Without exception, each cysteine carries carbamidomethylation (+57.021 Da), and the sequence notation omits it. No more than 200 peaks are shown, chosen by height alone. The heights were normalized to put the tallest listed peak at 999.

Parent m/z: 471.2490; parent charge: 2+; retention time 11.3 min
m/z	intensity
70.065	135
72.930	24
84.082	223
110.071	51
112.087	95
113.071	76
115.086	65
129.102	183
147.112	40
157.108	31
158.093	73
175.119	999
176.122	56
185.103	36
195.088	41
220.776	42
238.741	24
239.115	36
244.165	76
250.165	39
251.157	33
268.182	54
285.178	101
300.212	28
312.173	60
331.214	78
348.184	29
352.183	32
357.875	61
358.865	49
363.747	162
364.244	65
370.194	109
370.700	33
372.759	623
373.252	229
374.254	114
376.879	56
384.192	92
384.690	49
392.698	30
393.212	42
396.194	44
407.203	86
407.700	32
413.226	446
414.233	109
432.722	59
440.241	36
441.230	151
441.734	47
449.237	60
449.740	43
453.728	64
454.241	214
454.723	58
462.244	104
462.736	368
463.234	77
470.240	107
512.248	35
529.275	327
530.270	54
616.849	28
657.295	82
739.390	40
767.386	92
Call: KREDTHR, almost certain
Modifications: none; Molecular formula: C37H64N16O13; Theoretical neutral mass: 940.4839 Da; Precursor mass error: -0.5 ppm; Bond coverage: 5 of 6; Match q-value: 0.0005; Species: Streptococcus pneumoniae
Ion assignments:
175.119 y1
312.173 y2
413.226 y3
657.295 y5
407.203 y6^2
529.275 b4
767.386 b6
384.192 b6^2
157.108 y1-H2O
158.093 y1-NH3
396.194 y3-NH3
268.182 b2-NH3
512.248 b4-NH3
739.390 a6
462.244 parent-H2O^2
462.736 parent-NH3^2
239.115 int(TH)
84.082 imm K-NH3
110.071 imm H
112.087 imm R-NH3
176.122 y1 isotope
414.233 y3 isotope
463.234 parent-NH3^2 isotope

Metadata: The specimen is from Streptococcus pneumoniae TIGR4. Recorded for this sample: strain: TIGR4; material: purified 70S ribosome; extract: in-gel trypsin digest, three gel slices. Digestion of the proteins employed trypsin. Measurements were performed with Q Exactive HF as the instrument.